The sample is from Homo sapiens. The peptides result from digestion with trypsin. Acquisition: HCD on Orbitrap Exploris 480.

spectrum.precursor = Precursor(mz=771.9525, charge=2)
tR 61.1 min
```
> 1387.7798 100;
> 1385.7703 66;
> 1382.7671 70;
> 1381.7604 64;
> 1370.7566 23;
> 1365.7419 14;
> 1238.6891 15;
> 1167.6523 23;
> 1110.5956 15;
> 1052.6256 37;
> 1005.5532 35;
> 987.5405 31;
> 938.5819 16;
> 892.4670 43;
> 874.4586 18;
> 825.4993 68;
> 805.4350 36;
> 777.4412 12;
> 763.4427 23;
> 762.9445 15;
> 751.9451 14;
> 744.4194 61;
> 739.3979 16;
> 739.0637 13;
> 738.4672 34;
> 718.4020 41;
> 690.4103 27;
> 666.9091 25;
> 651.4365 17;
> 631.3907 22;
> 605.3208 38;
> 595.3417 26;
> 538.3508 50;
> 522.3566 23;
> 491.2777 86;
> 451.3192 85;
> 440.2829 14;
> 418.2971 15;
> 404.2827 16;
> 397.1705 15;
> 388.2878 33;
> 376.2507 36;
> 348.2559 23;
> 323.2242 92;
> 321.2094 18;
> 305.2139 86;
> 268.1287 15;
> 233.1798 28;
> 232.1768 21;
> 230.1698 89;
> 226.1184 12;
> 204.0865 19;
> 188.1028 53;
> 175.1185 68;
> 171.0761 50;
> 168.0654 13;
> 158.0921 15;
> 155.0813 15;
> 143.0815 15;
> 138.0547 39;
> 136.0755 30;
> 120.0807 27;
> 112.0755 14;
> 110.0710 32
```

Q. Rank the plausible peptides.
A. [TMTpro]-AN[Deamidated]NLSSLSK[TMTpro]
Confidence: 0.99
Could also be: -

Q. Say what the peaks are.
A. {"intact tag": 305.2139, "a1": 348.2559, "b1": 376.2507, "y1": 451.3192, "b2": 491.2777, "y2": 538.3508, "b3": 605.3208, "y3": 651.4365, "a4": 690.4103, "b4": 718.4020, "y4": 738.4672, "precursor-H2O²⁺": 762.9445, "precursor-NH3²⁺": 763.4427, "a5": 777.4412, "b5": 805.4350, "y5": 825.4993, "b6-H2O": 874.4586, "b6": 892.4670, "y6": 938.5819, "b7-H2O": 987.5405, "b7": 1005.5532, "y7": 1052.6256, "y8": 1167.6523}

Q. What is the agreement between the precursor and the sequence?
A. That is an error of -0.4 ppm, since the calculated m/z is 771.9528.

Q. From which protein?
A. Vesicle-trafficking protein SEC22b (SEC22B, O75396), residues 170 to 178.

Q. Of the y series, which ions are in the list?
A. y1, y2, y3, y4, y5, y6, y7 and y8.

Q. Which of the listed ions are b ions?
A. b1, b2, b3, b4, b5, b6 and b7.